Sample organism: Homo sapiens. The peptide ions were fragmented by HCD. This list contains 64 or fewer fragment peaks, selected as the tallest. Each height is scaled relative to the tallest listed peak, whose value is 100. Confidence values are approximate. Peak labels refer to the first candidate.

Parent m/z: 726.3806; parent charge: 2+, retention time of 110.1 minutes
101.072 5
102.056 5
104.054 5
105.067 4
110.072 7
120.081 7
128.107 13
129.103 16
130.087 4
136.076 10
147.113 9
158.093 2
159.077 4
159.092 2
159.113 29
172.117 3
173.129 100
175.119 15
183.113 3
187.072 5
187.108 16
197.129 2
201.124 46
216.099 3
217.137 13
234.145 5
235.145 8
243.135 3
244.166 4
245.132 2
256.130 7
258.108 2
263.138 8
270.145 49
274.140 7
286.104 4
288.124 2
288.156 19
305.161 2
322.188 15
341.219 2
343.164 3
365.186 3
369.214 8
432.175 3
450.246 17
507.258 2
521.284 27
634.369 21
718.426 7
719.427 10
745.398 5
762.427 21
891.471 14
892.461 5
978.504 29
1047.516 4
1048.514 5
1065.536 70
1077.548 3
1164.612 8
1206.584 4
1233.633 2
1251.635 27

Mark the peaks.
  175.12 y1
  322.19 y2
  450.25 y3
  521.28 y4
  634.37 y5
  762.43 y6
  891.47 y7
  978.50 y8
  1065.54 y9
  1164.61 y10
  1251.64 y11
  201.12 b2
  288.16 b3
  158.09 y1-NH3
  305.16 y2-NH3
  745.40 y6-NH3
  1047.52 y9-H2O
  1048.51 y9-NH3
  1233.63 y11-H2O
  183.11 b2-H2O
  270.15 b3-H2O
  369.21 b4-H2O
  173.13 a2
  159.11 int SV-CO
  187.11 int SV
  256.13 int SVS-H2O
  258.11 int EQ
  274.14 int SVS
  432.18 int SSEQ
  101.07 immonium Q
  102.06 immonium E
  120.08 immonium F

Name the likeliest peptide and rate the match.
SISVSSEQLAQFR
Assignment confidence: 99%

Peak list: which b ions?
b2 and b3.

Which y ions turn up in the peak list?
y1, y2, y3, y4, y5, y6, y7, y8, y9, y10 and y11.